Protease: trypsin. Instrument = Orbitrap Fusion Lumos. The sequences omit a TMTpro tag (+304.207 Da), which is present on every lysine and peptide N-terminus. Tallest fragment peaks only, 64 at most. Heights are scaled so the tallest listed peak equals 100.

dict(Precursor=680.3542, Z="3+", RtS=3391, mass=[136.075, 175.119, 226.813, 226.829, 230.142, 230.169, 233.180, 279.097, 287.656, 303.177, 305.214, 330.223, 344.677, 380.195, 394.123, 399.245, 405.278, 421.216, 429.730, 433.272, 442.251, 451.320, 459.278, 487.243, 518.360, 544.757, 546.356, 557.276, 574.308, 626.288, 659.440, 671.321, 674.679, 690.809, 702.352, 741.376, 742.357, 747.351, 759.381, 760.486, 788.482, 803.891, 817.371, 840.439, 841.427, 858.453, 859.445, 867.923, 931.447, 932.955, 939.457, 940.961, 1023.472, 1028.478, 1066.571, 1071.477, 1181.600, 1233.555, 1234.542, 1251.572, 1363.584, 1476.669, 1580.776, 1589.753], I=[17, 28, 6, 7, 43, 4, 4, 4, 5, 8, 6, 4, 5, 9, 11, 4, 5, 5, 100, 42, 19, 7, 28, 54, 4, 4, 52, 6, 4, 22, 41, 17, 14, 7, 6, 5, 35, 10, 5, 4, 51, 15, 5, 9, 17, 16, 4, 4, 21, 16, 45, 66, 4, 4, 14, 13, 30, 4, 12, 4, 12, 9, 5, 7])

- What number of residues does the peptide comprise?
  Length: 14 residues.

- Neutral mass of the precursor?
  Multiplying (m/z − 1.00728) by 3 gives a neutral mass of 2038.041 Da.

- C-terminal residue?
  Arginine, written R.

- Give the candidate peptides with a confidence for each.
  QLLEYDDVANDQRR
Estimated confidence: 99%

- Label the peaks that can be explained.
  imm Y at 136.075, y1 at 175.119, y3++ at 230.142, internal-YD at 279.097, y4++ at 287.656, whole tag at 305.214, y5++ at 344.677, y6++ at 380.195, internal-YDD at 394.123, a1 at 405.278, y7-NH3++ at 421.216, y7++ at 429.730, b1 at 433.272, y3-NH3 at 442.251, y3 at 459.278, y8++ at 487.243, a2 at 518.360, y9++ at 544.757, b2 at 546.356, y4-NH3 at 557.276, y4 at 574.308, y10++ at 626.288, b3 at 659.440, y5-NH3 at 671.321, precursor-NH3+++ at 674.679, y11++ at 690.809, y6-H2O at 741.376, y6-NH3 at 742.357, y12++ at 747.351, y6 at 759.381, a4 at 760.486, b4 at 788.482, y13++ at 803.891, y7-H2O at 840.439, y7-NH3 at 841.427, y7 at 858.453, b6 at 1066.571, y9-NH3 at 1071.477, b7 at 1181.600, y10-H2O at 1233.555, y10-NH3 at 1234.542, y10 at 1251.572, y11-NH3 at 1363.584, y12-NH3 at 1476.669, b11 at 1580.776, y13-NH3 at 1589.753

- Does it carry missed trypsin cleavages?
  The enzyme failed to cut after R13, giving a count of 1.

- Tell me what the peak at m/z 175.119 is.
  m/z 175.119, ion y1, the last residue (R), charge 1+.

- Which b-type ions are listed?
  b1, b2, b3, b4, b6, b7 and b11.

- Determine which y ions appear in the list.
  y1, y3, y4, y5, y6, y7, y8, y9, y10, y11, y12 and y13.